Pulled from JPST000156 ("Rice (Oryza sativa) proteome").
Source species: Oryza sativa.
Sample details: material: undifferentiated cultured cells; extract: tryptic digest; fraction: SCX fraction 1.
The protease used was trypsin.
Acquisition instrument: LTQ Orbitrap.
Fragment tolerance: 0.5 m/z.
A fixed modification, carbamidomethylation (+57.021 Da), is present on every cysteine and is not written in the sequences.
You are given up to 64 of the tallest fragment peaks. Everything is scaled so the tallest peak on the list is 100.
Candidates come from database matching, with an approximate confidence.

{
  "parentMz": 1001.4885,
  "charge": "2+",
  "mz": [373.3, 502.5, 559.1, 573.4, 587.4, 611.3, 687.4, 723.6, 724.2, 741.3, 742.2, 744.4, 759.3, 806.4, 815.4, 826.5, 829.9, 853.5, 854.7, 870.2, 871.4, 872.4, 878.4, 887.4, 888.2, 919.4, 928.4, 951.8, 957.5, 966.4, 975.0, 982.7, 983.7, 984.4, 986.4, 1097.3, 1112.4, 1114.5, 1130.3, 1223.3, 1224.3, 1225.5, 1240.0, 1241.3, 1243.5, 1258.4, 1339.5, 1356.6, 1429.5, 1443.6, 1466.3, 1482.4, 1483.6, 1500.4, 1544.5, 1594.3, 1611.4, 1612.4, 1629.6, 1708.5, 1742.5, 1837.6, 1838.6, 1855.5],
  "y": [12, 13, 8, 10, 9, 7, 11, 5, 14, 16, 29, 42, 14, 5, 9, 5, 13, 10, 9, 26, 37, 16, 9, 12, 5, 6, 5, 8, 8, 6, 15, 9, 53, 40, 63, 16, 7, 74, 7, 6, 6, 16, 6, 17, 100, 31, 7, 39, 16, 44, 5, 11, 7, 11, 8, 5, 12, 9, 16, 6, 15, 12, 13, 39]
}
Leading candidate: VEDNTSLEQNQGNAELIK
Confidence: 99%
Formula: C82H136N24O34; Calculated mass: 2000.9651 Da; Intensity explained: 60%; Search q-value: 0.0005; Observed mass: 2000.962 Da
Annotation:
373.3  y(3)
573.4  y(5)
687.4  y(6)
744.4  y(7)
986.4  y(9)
1114.5  y(10)
1243.5  y(11)
1356.6  y(12)
1443.6  y(13)
829.9  y(15)^2+
887.4  y(16)^2+
951.8  y(17)^2+
559.1  b(5)
759.3  b(7)
1130.3  b(10)
1258.4  b(11)
1429.5  b(13)
1500.4  b(14)
1629.6  b(15)
1225.5  y(11)-H2O
1339.5  y(12)-NH3
878.4  y(16)-H2O^2+
741.3  b(7)-H2O
742.2  b(7)-NH3
870.2  b(8)-H2O
871.4  b(8)-NH3
1112.4  b(10)-H2O